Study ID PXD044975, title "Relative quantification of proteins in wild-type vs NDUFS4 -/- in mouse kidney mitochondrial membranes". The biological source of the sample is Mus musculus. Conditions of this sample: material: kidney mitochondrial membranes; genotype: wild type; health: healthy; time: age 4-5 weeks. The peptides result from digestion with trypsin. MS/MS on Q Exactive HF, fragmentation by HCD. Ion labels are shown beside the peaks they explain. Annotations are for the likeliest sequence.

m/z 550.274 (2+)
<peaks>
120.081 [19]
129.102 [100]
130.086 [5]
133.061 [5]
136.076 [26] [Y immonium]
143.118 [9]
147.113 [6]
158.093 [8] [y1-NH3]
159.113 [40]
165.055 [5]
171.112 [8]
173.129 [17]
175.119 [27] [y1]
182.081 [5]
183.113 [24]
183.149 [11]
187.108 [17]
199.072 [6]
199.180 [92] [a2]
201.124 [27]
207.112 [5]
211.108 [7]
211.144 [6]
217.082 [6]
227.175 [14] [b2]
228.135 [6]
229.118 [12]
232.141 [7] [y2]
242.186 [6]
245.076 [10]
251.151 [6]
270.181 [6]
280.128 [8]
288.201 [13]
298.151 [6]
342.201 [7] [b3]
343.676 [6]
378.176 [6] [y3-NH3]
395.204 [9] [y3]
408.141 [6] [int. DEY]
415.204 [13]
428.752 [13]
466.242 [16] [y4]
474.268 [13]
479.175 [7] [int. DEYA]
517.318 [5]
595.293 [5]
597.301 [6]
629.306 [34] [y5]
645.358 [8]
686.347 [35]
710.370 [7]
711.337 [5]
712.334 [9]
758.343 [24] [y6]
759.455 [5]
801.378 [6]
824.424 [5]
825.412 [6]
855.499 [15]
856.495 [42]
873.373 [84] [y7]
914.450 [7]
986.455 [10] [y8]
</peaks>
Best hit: LIDEYAYGR
Est. probability: 99%
PTMs: none
Molecular formula: C50H74N12O16
Explained intensity: 38%
Bonds covered: 8 of 8
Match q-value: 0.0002
Organism: Mus musculus
Precursor neutral mass: 1098.533 Da